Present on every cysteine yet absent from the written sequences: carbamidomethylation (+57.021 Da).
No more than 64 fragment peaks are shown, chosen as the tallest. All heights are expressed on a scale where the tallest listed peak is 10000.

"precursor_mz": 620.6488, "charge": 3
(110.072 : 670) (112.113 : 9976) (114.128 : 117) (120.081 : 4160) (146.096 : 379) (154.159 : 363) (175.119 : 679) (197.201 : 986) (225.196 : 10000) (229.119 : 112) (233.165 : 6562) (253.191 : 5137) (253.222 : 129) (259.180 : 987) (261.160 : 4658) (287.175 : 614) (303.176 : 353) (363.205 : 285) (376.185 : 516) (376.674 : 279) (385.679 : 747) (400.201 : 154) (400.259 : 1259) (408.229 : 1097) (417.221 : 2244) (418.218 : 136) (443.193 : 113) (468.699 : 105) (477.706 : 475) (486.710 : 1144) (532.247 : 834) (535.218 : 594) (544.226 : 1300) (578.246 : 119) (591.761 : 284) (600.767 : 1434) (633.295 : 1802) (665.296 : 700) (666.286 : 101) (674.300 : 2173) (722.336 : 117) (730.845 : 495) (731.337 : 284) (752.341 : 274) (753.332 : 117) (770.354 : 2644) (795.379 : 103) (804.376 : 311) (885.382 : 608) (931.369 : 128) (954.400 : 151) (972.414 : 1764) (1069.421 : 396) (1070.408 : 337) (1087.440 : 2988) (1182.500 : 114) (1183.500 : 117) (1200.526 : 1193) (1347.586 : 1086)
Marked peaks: 175.119 is y1; 303.176 is y2; 417.221 is y3; 532.247 is y4; 633.295 is y5; 770.354 is y6; 385.679 is y6^2+; 885.382 is y7; 443.193 is y7^2+; 972.414 is y8; 486.710 is y8^2+; 1087.440 is y9; 544.226 is y9^2+; 1200.526 is y10; 600.767 is y10^2+; 1347.586 is y11; 674.300 is y11^2+; 730.845 is y12^2+; 804.376 is y13^2+; 253.191 is b2; 400.259 is b3; 752.341 is y6-18; 753.332 is y6-17; 376.674 is y6-18^2+; 954.400 is y8-18; 477.706 is y8-18^2+; 1069.421 is y9-18; 1070.408 is y9-17; 535.218 is y9-18^2+; 1183.500 is y10-17; 591.761 is y10-18^2+; 665.296 is y11-18^2+; 722.336 is y12-17^2+; 795.379 is y13-18^2+; 112.113 is a1; 225.196 is a2; 229.119 is internal-ID; 233.165 is internal-LF-28; 261.160 is internal-LF; 376.185 is internal-FID; 408.229 is internal-FIF; 110.072 is Imm-H; 120.081 is Imm-F
Proposed peptide: (+26)-ILFIFIDSDHTDNQR
Match confidence: fairly confident
Intensity explained: 94%
Cleavages seen: 13 of 14
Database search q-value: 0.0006
Source protein: Protein disulfide-isomerase (P4HB, P07237)
Species: Homo sapiens
Stretches of unproven order: I1-L2

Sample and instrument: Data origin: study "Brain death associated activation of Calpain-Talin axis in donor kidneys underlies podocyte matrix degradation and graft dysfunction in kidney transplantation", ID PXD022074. The sample material stems from Homo sapiens. Digestion of the proteins employed trypsin. Spectrometer: Q Exactive HF.